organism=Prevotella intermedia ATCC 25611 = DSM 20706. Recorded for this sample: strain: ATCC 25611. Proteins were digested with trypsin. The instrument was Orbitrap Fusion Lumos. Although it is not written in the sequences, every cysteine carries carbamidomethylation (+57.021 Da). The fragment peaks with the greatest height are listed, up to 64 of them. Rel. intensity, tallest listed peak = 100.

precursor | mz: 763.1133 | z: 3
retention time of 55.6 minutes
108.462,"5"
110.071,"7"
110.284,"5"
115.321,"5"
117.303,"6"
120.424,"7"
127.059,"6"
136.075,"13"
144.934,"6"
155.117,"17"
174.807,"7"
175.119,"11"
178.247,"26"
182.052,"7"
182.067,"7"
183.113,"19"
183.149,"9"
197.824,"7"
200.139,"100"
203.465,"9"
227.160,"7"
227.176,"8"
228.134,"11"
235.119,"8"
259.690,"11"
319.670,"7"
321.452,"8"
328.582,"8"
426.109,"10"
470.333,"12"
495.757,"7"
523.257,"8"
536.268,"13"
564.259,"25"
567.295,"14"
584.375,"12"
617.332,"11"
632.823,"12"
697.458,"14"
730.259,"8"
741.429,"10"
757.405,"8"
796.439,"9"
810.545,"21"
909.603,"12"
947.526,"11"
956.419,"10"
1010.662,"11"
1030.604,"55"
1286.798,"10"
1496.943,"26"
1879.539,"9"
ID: NIPMTPHPIYLTVILNPLIK, good, 90%
Precursor mass error: +0.3 ppm | Explained intensity: 51% | Cleavages seen: 9 of 19 | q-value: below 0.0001 | Neutral mass: 2286.318 Da | Order not fixed by the main ion series: N1-I2, P3-H7, P8-I9, Y10-L11, P17-K20
Fragment annotation: a2 = 200.139 | y18^2 = 1030.604 | y13 = 1496.943 | int. PMTPH = 564.259 | y7 = 810.545 | y6 = 697.458 | imm Y = 136.075 | y5 = 584.375 | y8 = 909.603 | y4 = 470.333 | y9 = 1010.662 | b2 = 228.134 | y11 = 1286.798 | int. IL = 227.176 | int. PH = 235.119 | imm H = 110.071 | y4-17^2 = 227.160